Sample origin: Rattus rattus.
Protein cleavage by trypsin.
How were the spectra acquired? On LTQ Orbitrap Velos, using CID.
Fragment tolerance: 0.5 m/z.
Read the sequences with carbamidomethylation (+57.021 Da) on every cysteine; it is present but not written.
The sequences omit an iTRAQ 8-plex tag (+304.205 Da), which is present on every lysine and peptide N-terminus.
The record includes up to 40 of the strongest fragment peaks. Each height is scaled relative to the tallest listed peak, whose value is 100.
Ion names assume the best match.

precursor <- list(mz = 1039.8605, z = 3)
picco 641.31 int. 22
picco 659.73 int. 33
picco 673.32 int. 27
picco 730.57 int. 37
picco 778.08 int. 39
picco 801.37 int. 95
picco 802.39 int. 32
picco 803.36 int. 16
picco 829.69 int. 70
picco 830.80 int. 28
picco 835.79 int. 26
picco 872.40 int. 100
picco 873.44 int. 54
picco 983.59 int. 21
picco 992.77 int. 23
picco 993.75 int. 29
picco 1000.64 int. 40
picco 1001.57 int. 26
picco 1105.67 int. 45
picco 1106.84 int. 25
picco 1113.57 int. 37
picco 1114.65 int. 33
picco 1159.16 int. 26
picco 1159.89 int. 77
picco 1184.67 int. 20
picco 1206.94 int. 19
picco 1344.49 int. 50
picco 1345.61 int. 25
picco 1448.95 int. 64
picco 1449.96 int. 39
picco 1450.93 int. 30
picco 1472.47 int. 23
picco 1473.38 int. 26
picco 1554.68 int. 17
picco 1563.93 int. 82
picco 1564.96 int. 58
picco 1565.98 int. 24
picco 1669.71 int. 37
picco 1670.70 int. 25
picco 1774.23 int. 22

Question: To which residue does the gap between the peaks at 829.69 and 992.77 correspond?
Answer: Between the peaks lies a gap of 163.08, matching tyrosine (Y), for which the residue mass is 163.06.

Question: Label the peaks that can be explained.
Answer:
641.31: y(5)
730.57: b(5)
778.08: y(13)²⁺
801.37: y(6)
802.39: y(6) 13C
829.69: b(6)
830.80: b(6) 13C
835.79: y(14)²⁺
872.40: y(7)
873.44: y(7) 13C
992.77: b(7)
1000.64: y(8)
1001.57: y(8) 13C
1105.67: b(8)
1106.84: b(8) 13C
1113.57: y(9)
1114.65: y(9) 13C
1159.16: b(19)²⁺
1184.67: y(10)
1206.94: b(9)
1344.49: y(11)
1345.61: y(11) 13C
1448.95: b(11)
1449.96: b(11) 13C
1472.47: b(24)²⁺
1554.68: y(13)
1563.93: b(12)
1564.96: b(12) 13C
1669.71: y(14)
1670.70: y(14) 13C
1774.23: b(14)

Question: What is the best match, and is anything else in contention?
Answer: ALGAIVYITEIDPICALQACM(+15.99)DGFR
Estimated confidence: 99%

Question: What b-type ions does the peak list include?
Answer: b5, b6, b7, b8, b9, b11, b12, b14, b19 and b24.

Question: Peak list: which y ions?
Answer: y5, y6, y7, y8, y9, y10, y11, y13 and y14.

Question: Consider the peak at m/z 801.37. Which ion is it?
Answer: m/z 801.37 is due to y(6), that is, the last 6 residues (CMDGFR), charge 1+.

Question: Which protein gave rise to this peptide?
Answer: S-adenosylhomocysteine hydrolase-like protein 1 (Ahcyl1, B5DFN2, Rattus norvegicus), residues 285 to 309.